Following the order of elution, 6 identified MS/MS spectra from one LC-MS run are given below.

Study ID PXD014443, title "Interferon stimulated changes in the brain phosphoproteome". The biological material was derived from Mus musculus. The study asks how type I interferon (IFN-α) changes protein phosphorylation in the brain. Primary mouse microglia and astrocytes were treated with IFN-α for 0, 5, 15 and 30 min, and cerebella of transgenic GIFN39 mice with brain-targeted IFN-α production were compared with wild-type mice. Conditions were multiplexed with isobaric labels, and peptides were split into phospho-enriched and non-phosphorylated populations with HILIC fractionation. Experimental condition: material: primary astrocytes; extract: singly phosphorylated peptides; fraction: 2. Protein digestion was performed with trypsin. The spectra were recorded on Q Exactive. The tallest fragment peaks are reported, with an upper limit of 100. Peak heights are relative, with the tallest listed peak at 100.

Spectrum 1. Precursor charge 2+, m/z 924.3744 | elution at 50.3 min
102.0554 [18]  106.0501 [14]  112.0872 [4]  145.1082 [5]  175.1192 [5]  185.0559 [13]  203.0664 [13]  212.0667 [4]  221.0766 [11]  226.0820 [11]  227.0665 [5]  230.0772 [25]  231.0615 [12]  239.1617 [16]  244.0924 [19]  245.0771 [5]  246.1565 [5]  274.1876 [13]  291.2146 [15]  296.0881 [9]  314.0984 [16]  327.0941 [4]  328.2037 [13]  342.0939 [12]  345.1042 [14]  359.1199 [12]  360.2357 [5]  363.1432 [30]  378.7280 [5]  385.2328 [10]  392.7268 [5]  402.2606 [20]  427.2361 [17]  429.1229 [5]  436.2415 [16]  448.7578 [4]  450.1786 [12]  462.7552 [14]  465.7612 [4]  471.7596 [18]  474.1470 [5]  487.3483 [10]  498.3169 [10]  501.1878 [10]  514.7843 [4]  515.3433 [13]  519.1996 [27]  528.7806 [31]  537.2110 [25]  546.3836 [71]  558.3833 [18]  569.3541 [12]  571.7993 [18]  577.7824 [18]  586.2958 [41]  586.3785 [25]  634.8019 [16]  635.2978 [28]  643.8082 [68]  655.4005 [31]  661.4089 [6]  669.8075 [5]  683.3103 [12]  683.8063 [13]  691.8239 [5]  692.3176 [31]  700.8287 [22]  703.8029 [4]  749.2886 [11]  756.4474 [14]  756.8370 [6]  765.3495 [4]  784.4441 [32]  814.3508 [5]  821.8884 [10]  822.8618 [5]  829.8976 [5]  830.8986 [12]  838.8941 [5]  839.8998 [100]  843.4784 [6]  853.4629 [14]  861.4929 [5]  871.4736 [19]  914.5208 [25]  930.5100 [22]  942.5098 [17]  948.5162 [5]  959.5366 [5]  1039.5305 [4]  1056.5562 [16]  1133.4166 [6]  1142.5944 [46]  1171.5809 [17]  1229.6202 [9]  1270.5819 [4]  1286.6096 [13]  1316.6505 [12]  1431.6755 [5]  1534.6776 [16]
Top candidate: [+144.1021]-TRLAS[+79.9663]ESANDDNEDS
P(correct): 0.99
Other candidates: none close
Ion assignments: 102.0554 imm E; 106.0501 y1; 112.0872 imm R-NH3; 145.1082 tag ion; 203.0664 y2-H2O; 221.0766 y2; 246.1565 b1; 345.1042 internal NDD; 359.1199 internal DNE; 385.2328 b2-NH3; 402.2606 b2; 436.2415 b7-H3PO4^2+; 471.7596 b8-H3PO4^2+; 474.1470 internal DDNE; 487.3483 a3; 498.3169 b3-NH3; 515.3433 b3; 528.7806 b9-H3PO4^2+; 558.3833 a4; 569.3541 b4-NH3; 586.2958 b10-H3PO4^2+; 586.3785 b4; 643.8082 b11-H3PO4^2+; 655.4005 b5-H3PO4; 700.8287 b12-H3PO4^2+; 765.3495 b13-H3PO4^2+; 784.4441 b6-H3PO4; 814.3508 b13^2+; 822.8618 b14-H3PO4^2+; 871.4736 b7-H3PO4; 942.5098 b8-H3PO4; 1056.5562 b9-H3PO4; 1171.5809 b10-H3PO4; 1286.6096 b11-H3PO4

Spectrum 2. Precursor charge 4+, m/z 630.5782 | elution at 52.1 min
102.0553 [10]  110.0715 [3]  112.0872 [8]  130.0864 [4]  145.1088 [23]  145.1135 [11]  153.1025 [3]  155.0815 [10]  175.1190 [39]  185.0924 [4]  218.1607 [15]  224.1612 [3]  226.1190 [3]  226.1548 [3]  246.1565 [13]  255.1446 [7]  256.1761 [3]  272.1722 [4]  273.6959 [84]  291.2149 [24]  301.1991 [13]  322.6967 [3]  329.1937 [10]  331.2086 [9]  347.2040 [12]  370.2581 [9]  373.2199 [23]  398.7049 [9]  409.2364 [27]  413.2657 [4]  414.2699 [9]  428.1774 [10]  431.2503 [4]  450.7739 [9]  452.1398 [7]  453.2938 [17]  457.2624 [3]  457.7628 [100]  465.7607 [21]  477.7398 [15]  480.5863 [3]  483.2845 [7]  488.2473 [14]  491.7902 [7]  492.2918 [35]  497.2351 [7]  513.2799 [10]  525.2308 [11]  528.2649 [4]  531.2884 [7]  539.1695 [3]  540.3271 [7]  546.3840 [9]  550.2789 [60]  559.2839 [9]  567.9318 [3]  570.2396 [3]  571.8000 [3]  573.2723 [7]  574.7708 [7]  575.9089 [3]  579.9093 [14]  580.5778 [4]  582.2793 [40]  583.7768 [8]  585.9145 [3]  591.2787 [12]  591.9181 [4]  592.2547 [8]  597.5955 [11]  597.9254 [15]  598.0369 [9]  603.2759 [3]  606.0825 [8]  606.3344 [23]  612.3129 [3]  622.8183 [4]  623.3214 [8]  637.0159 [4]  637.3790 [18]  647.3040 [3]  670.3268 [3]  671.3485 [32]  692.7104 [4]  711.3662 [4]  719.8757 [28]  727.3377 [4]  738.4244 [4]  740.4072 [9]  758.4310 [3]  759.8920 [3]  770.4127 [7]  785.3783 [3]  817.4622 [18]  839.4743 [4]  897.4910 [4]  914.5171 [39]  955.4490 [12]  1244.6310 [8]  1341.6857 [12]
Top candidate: [+144.1021]-TTPSPK[+144.1021]T[+79.9663]PPGSGEPPK[+144.1021]SGER
P(correct): 0.98
Other candidates: none close
Ion assignments: 102.0553 imm E; 112.0872 imm R-NH3; 145.1088 tag ion; 175.1190 y1; 218.1607 a1; 246.1565 b1; 329.1937 b2-H2O; 347.2040 b2; 409.2364 y6^2+; 428.1774 internal PGSGE; 450.7739 b6^2+; 457.7628 y7^2+; 492.2918 b7-H3PO4^2+; 513.2799 b4-H2O; 525.2308 internal PPGSGE; 531.2884 b4; 606.0825 p-H3PO4^4+; 622.8183 y11^2+; 671.3485 y12^2+; 711.3662 y13-NH3^2+; 719.8757 y13^2+; 740.4072 internal PPK[+144.1021]SGE; 817.4622 y6; 897.4910 y7-NH3; 914.5171 y7; 1244.6310 y11; 1341.6857 y12

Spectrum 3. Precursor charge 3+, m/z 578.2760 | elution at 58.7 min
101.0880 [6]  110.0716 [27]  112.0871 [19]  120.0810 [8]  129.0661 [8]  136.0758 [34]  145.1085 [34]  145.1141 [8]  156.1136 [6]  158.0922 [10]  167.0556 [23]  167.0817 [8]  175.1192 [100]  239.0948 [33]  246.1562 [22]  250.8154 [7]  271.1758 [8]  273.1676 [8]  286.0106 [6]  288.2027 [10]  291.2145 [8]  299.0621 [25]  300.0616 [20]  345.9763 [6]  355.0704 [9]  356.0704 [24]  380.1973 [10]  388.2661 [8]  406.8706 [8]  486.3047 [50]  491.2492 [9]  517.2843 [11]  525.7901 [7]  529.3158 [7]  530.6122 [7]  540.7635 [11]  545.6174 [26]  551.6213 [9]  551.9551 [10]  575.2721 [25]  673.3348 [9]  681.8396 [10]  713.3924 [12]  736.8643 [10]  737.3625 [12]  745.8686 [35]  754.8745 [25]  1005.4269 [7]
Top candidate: [+144.1021]-QQSDRYSAS[+79.9663]PTLR
P(correct): 0.98
Other candidates: none close
Ion assignments: 112.0871 imm R-NH3; 136.0758 imm Y; 145.1085 tag ion; 158.0922 y1-NH3; 175.1192 y1; 271.1758 y2-NH3; 273.1676 b1; 288.2027 y2; 380.1973 b5^2+; 486.3047 y4; 540.7635 b8^2+; 545.6174 p-H3PO4^3+; 575.2721 b9-H3PO4^2+; 681.8396 y12-H3PO4^2+; 713.3924 y7-H3PO4

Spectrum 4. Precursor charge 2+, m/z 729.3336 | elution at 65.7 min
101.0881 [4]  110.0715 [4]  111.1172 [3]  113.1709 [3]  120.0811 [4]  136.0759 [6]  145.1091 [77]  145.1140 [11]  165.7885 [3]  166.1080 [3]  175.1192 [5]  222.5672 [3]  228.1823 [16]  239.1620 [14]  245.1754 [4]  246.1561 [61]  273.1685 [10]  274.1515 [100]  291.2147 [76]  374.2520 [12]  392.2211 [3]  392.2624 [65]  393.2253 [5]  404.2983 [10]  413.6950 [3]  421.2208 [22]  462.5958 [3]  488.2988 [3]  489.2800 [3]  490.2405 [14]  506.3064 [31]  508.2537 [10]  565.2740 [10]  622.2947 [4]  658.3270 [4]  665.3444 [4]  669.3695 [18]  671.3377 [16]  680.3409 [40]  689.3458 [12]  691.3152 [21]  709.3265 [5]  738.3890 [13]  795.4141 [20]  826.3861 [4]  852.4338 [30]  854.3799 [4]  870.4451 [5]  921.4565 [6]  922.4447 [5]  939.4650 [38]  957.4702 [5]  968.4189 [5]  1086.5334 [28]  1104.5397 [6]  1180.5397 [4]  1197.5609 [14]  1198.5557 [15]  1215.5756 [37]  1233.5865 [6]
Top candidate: [+144.1021]-EFSGGS[+79.9663]YNTK[+144.1021]
P(correct): 0.99
Other candidates: none close
Ion assignments: 120.0811 imm F; 136.0759 imm Y; 145.1091 tag ion; 246.1561 a1; 274.1515 b1; 291.2147 y1; 374.2520 y2-H2O; 392.2624 y2; 393.2253 a2; 421.2208 b2; 488.2988 y3-H2O; 489.2800 y3-NH3; 490.2405 b3-H2O; 506.3064 y3; 508.2537 b3; 565.2740 b4; 622.2947 b5; 669.3695 y4; 680.3409 p-H3PO4^2+; 691.3152 b6-H3PO4; 738.3890 y5-H3PO4; 795.4141 y6-H3PO4; 852.4338 y7-H3PO4; 854.3799 b7-H3PO4; 939.4650 y8-H3PO4; 968.4189 b8-H3PO4; 1086.5334 y9-H3PO4

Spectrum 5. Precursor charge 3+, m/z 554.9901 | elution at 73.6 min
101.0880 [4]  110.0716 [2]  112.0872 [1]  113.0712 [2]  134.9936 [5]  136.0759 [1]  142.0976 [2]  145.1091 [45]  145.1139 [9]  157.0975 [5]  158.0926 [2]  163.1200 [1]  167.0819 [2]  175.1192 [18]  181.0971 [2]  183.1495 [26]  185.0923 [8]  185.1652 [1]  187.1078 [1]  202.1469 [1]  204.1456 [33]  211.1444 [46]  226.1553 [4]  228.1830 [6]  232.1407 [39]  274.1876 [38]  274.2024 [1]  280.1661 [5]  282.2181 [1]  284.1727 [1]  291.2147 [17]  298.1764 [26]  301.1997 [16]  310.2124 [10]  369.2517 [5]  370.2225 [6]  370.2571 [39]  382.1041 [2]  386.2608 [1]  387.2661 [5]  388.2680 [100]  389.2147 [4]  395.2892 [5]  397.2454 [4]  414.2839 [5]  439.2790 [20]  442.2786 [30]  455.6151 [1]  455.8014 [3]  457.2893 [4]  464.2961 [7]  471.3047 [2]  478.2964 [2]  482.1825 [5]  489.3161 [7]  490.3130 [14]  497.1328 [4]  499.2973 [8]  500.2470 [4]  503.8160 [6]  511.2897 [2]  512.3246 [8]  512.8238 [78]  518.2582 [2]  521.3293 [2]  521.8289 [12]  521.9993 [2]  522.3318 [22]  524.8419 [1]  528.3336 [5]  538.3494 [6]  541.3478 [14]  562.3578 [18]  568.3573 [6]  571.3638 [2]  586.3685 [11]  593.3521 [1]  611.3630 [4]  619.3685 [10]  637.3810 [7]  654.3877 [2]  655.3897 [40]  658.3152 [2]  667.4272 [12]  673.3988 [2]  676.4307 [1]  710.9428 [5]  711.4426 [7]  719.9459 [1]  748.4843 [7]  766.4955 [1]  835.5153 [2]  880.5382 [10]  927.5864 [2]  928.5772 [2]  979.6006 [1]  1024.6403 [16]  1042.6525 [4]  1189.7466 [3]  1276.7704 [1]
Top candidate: [+144.1021]-SPLVPK[+144.1021]S[+79.9663]PTPK[+144.1021]
P(correct): 0.99
Other candidates: none close
Ion assignments: 145.1091 tag ion; 183.1495 internal PL-CO; 204.1456 a1; 211.1444 internal PL; 232.1407 b1; 274.1876 y1-NH3; 291.2147 y1; 301.1997 a2; 310.2124 internal PLV; 370.2571 y2-H2O; 388.2680 y2; 414.2839 a3; 442.2786 b3; 455.8014 b6^2+; 464.2961 y6-H3PO4^2+; 471.3047 y3-H2O; 489.3161 y3; 490.3130 b7-H3PO4^2+; 512.8238 y7-H3PO4^2+; 522.3318 p-H3PO4^3+; 541.3478 b4; 562.3578 y8-H3PO4^2+; 568.3573 y4-H2O; 586.3685 y4; 655.3897 y5-H3PO4; 667.4272 y10-H3PO4^2+; 927.5864 y6-H3PO4; 1024.6403 y7-H3PO4

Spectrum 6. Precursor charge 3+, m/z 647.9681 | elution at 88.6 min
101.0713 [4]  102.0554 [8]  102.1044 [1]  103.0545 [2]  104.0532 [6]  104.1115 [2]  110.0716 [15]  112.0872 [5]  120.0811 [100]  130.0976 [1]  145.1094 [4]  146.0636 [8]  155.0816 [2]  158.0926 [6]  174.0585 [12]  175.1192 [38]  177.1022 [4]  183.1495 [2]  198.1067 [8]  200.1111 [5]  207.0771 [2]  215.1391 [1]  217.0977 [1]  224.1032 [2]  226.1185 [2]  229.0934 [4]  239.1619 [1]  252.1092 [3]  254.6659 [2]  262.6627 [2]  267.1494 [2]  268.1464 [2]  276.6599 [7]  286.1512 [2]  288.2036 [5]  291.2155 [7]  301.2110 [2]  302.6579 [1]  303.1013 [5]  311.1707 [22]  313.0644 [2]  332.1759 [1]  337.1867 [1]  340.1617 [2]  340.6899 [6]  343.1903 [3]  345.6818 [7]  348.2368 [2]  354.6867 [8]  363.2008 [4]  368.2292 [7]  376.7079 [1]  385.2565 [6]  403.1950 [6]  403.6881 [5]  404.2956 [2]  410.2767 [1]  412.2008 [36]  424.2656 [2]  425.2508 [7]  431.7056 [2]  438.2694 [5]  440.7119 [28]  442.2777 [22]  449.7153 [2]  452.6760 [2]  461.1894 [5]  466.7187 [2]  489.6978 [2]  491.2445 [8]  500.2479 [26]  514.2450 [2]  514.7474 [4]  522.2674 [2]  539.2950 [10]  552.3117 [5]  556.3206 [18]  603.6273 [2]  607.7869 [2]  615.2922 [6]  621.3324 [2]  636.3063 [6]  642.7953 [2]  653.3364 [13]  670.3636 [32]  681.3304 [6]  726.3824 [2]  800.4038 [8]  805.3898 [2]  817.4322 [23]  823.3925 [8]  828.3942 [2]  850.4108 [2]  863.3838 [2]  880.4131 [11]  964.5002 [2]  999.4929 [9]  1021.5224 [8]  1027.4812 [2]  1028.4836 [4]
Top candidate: [+144.1021]-RHNS[+79.9663]SDGFFNNGPLR
P(correct): 0.95
Other candidates: none close
Ion assignments: 110.0716 imm H; 112.0872 imm R-NH3; 120.0811 imm F; 145.1094 tag ion; 155.0816 internal GP; 158.0926 y1-NH3; 175.1192 y1; 229.0934 internal NN; 252.1092 internal HN; 268.1464 b3-NH3^2+; 276.6599 b3^2+; 288.2036 y2; 301.2110 b1; 311.1707 b4-H3PO4^2+; 354.6867 b5-H3PO4^2+; 368.2292 y3-NH3; 385.2565 y3; 410.2767 a2; 412.2008 b6-H3PO4^2+; 424.2656 y4-H2O; 425.2508 y4-NH3; 438.2694 b2; 440.7119 b7-H3PO4^2+; 442.2777 y4; 452.6760 b6-NH3^2+; 461.1894 b6^2+; 489.6978 b7^2+; 514.2450 b8-H3PO4^2+; 539.2950 y5-NH3; 552.3117 b3; 556.3206 y5; 621.3324 b4-H3PO4; 653.3364 y6-NH3; 670.3636 y6; 800.4038 y7-NH3; 817.4322 y7; 823.3925 b6-H3PO4; 880.4131 b7-H3PO4; 964.5002 y8; 1021.5224 y9; 1027.4812 b8-H3PO4